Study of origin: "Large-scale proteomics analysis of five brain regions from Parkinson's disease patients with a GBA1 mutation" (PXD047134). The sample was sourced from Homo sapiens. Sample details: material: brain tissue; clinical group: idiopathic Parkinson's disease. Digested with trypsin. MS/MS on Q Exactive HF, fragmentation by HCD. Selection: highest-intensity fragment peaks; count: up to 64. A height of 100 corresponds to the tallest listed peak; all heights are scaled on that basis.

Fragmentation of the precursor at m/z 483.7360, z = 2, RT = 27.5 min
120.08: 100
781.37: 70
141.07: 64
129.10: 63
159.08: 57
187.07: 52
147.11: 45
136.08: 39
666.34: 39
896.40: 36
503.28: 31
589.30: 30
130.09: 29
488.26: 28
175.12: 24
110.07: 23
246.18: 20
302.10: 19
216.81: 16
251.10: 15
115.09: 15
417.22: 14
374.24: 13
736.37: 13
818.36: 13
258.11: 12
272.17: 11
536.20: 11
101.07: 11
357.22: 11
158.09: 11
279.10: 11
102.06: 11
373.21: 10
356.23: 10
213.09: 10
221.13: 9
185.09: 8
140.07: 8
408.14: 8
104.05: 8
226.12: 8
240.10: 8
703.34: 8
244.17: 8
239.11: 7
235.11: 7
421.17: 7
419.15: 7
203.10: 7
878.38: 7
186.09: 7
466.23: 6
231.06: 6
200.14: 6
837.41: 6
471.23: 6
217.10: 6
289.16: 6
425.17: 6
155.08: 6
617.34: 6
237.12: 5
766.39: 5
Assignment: ETFTAQNR (confidence 99%)
Modified residues: none
Formula: C40H63N13O15
Error: +0.8 ppm
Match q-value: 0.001
Protein: Hyccin 2 (HYCC2, Q8IXS8)
Residues: 170-177
Taxon: Homo sapiens
Residues whose order the peaks leave open: E1-T2
Explained peaks: imm. Q (101.07), a1 (102.06), imm. F (120.08), y1-NH3 (158.09), y1 (175.12), a2 (203.10), b2-H2O (213.09), y2 (289.16), y3 (417.22), y4-NH3 (471.23), y4 (488.26), y5 (589.30), y6 (736.37)
Probable co-eluting peptide: ADDYEQVK (2+, m/z 484.22): y1 (147.11), b2 (187.07), y2 (246.18), b3 (302.10), y4 (503.28), y5 (666.34), y6 (781.37), y7 (896.40)